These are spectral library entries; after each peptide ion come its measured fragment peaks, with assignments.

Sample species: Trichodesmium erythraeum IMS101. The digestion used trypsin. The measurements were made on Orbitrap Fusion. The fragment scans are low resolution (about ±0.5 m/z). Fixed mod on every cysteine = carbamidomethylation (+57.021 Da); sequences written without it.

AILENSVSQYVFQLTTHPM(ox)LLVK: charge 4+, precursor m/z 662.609
130.26 390
136.13 926 immonium Y
147.10 326 y1
157.18 953 a2
185.14 426 b2
201.18 447
215.20 248
216.12 421
235.24 328
243.14 304
246.19 268 y2
263.19 252
276.14 756
298.23 192 b3
313.15 198
357.19 219
375.26 196
379.22 270
426.21 250
427.28 316 b4
444.20 190
460.28 190
472.33 207 y4
497.21 186
584.84 295 y10++
585.30 220
608.33 258
611.31 280 b6-NH3
628.32 342 b6
640.35 292
640.80 190
652.45 542
653.47 255
690.37 218
690.87 207
709.42 219 b7-H2O
710.36 267 b7-NH3
716.47 999 y6
717.41 461 y6 M+1
718.38 203
722.39 632
722.89 634 y12++
723.37 352
728.38 200
771.94 188
772.38 310 y13++
772.91 214
808.40 199
835.45 238 y7-H2O
853.45 475 y7
853.92 217
854.42 307
890.50 193
954.49 314 y8
955.49 204 y8 M+1
991.53 431
992.56 228
1055.56 522 y9
1056.56 362 y9 M+1
1104.60 322
1105.59 353 b10
1168.59 448 y10
1169.62 315 y10 M+1
1170.59 208
ID confidence: high

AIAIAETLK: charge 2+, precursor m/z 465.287
129.23 49
130.27 59
136.14 264
147.17 103 y1
157.14 999 a2
158.17 103
175.14 85
185.20 402 b2
186.18 46
187.17 46
201.20 429
202.18 58
213.16 51
218.24 58
221.17 165
229.14 146
256.22 150 b3
260.22 112 y2
268.22 61
270.16 78
272.19 95
284.14 124
286.23 50
292.14 61
298.16 45
302.19 109
343.17 79 y3-H2O
357.24 45
361.25 194 y3
362.31 62 y3 M+1
367.25 56
385.24 140
397.18 88
415.21 65
423.30 49
468.23 88
472.28 64 y4-H2O
486.22 81
489.29 108
490.27 114 y4
500.26 64
524.30 176
525.29 53
543.40 46 y5-H2O
561.32 374 y5
562.32 141 y5 M+1
581.32 44
602.40 154
603.36 51
615.31 106
637.37 115
674.39 159 y6
675.37 72 y6 M+1
701.41 114
702.41 55
708.39 92
709.41 52
727.40 45 y7-H2O
745.43 575 y7
746.42 341 y7 M+1
747.37 61
765.36 252 b8-H2O
766.41 113 b8-H2O M+1
767.40 55
ID confidence: high

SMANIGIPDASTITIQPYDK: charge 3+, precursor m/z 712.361
143.07 196
187.15 139
191.08 205 a2
211.12 143
213.11 186 y3++
219.02 168 b2
228.13 121
233.12 83
242.10 89
262.16 161 y2
284.11 363
290.17 81 b3
317.08 90
339.15 113
341.15 80
343.22 82
353.18 142
356.13 83
359.12 82
371.19 82
376.21 131
404.14 145 b4
424.23 84
425.16 98 y3
426.21 100
436.15 128
452.18 81
454.14 201
472.21 116
500.15 83 b5-NH3
517.28 171 b5
522.24 999 y4
523.23 310 y4 M+1
539.21 115
540.28 98
549.80 101
556.23 105 b6-H2O
557.24 223 b6-NH3
558.33 82 b6-NH3 M+1
567.26 125
574.11 122
632.24 189 y5-H2O
633.26 383 y5-NH3
634.27 85 y5-NH3 M+1
650.30 137 y5
651.25 80
652.28 81
670.27 226 b7-NH3
671.32 101 b7-NH3 M+1
687.32 164 b7
716.34 84
763.41 264 y6
814.39 84
864.42 646 y7
865.39 238 y7 M+1
873.47 100
928.43 79 b18-H2O++
929.50 78
977.53 159 y8
978.49 100 y8 M+1
1078.53 126 y9
1098.58 177
1129.53 91
1165.58 91 y10
ID confidence: high